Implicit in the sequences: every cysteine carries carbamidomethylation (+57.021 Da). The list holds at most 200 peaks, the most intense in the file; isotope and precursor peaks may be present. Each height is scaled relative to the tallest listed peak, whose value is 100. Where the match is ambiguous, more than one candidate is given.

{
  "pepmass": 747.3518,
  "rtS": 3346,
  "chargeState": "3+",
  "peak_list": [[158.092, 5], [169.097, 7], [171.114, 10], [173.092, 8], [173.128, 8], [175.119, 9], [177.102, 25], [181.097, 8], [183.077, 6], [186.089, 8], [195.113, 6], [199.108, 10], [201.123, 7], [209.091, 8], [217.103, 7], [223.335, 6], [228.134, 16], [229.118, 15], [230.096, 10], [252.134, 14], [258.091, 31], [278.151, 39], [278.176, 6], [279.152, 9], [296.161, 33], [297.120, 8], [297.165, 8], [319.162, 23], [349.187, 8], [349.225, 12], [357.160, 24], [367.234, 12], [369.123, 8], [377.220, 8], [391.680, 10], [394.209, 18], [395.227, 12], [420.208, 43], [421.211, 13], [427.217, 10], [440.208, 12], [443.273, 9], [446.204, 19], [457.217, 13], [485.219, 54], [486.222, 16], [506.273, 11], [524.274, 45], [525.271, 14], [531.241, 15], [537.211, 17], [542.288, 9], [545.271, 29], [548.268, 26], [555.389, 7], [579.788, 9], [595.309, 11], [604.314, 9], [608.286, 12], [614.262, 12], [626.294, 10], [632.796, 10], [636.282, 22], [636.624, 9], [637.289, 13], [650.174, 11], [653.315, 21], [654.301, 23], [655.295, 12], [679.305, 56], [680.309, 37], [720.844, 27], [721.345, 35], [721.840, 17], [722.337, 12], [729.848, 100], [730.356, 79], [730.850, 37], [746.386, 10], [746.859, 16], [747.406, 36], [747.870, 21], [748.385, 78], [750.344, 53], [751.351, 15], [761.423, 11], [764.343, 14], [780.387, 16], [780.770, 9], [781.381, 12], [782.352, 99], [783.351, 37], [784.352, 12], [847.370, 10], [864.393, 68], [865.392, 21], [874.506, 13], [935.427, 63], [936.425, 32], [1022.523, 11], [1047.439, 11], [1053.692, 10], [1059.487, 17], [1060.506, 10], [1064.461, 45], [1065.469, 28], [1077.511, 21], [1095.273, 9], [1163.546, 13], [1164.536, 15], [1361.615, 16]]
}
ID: EPAPCVQPPTVEANAMQTGDK
Probability correct: 0.99
Competing matches: none close
Calculated monoisotopic mass: 2239.0249 Da
Mass error: +3.9 ppm
Intensity explained: 68%
Bonds covered: 13 of 20
From protein: Breast carcinoma-amplified sequence 1 homolog (Bcas1, Q80YN3)
Protein positions: 570-590
Organism: Mus musculus
Order taken from the database: E1-V6, G19-K21
Labelled peaks: 158.092 internal AN-CO, 169.097 internal PA, 173.128 internal TV-CO, 186.089 internal AN, 195.113 internal PP, 199.108 a2, 201.123 internal TV, 209.091 b2-H2O, 228.134 internal VQ, 229.118 internal VE, 230.096 internal PC-CO, 258.091 internal PC, 278.151 internal PPT-H2O, 279.152 internal PPT-H2O M+1, 296.161 internal PPT, 297.165 internal PPT M+1, 319.162 y3, 357.160 internal PCV, 395.227 internal PPTV, 420.208 y4, 421.211 y4 M+1, 427.217 internal PTVE, 485.219 internal PCVQ, 486.222 internal PCVQ M+1, 524.274 internal PPTVE, 531.241 y5-NH3, 537.211 b5-H2O, 548.268 y5, 595.309 internal PPTVEA, 626.294 a6, 632.796 y12++, 636.282 b6-H2O, 637.289 b6-H2O M+1, 654.301 b6, 679.305 y6, 680.309 y6 M+1, 720.844 y14-H2O++, 721.345 y14-NH3++, 721.840 y14-NH3++ M+1, 722.337 y14-NH3++ M+2, 729.848 y14++, 730.356 y14++ M+1, 750.344 y7, 751.351 y7 M+1, 764.343 b7-H2O, 782.352 b7, 783.351 b7 M+1, 784.352 b7 M+2, 847.370 y8-NH3, 864.393 y8, 865.392 y8 M+1, 935.427 y9, 936.425 y9 M+1, 1047.439 y10-NH3, 1059.487 b10-H2O, 1064.461 y10, 1065.469 y10 M+1, 1077.511 b10, 1163.546 y11, 1361.615 y13

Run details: Organism(s): Mus musculus. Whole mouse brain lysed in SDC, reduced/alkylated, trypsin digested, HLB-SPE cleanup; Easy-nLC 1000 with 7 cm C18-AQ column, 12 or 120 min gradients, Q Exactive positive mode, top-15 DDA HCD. The sample: material: brain tryptic digest; dose: 100 ng peptide injected. Peptides were produced with trypsin as the protease. Acquisition details: instrument Q Exactive, fragmentation HCD.